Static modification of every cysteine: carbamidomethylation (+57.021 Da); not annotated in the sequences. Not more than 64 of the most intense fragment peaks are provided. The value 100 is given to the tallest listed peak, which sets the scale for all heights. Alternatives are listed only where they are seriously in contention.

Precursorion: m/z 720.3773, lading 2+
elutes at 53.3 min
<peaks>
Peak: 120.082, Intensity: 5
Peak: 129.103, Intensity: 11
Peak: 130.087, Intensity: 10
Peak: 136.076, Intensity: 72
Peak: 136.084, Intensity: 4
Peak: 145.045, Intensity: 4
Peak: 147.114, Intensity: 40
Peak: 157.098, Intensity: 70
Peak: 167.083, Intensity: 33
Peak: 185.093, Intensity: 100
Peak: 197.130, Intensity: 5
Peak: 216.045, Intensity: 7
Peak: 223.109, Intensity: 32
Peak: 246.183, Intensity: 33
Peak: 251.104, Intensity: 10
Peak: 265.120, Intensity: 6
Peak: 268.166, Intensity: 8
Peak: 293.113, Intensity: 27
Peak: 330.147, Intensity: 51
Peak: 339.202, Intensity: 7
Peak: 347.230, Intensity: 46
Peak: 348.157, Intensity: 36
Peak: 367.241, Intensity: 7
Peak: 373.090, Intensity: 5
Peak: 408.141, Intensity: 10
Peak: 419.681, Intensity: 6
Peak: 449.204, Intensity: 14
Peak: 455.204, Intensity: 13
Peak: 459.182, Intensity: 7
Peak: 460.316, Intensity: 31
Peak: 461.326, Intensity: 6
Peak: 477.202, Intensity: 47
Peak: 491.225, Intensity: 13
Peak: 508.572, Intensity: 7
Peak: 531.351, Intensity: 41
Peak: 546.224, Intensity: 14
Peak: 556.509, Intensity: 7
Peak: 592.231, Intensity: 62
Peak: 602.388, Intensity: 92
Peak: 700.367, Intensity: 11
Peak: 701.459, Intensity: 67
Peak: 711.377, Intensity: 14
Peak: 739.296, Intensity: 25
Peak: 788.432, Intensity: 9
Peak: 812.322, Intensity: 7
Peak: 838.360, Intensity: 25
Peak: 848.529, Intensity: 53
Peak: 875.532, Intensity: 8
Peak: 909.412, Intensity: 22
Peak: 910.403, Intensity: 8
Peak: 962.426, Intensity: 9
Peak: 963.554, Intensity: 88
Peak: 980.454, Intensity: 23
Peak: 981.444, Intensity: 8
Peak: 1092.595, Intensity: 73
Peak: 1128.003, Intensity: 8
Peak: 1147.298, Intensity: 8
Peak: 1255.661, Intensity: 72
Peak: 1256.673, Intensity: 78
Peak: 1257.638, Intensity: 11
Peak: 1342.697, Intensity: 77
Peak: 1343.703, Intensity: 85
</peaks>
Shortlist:
1. PSYEDFVAALTVK (prob. 99%)
Elemental formula: C67H102N14O21; Mass error: +3.9 ppm; Bonds covered: 12 of 12
Peak annotations:
120.08: immonium F
129.10: y1-H2O
130.09: y1-NH3
136.08: immonium Y
147.11: y1
157.10: a2
167.08: b2-H2O
185.09: b2
223.11: int(SY-CO)
246.18: y2
251.10: int(SY)
265.12: int(YE-CO)
293.11: int(YE)
330.15: b3-H2O
347.23: y3
348.16: b3
408.14: int(YED)
449.20: a4
460.32: y4
477.20: b4
531.35: y5
592.23: b5
602.39: y6
701.46: y7
711.38: parent-H2O²⁺
739.30: b6
838.36: b7
848.53: y8
909.41: b8
962.43: b9-H2O
963.55: y9
1092.60: y10
1255.66: y11
1256.67: y11+i
1342.70: y12
1343.70: y12+i

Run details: Taxonomy: Homo sapiens. Peptides were fragmented with HCD.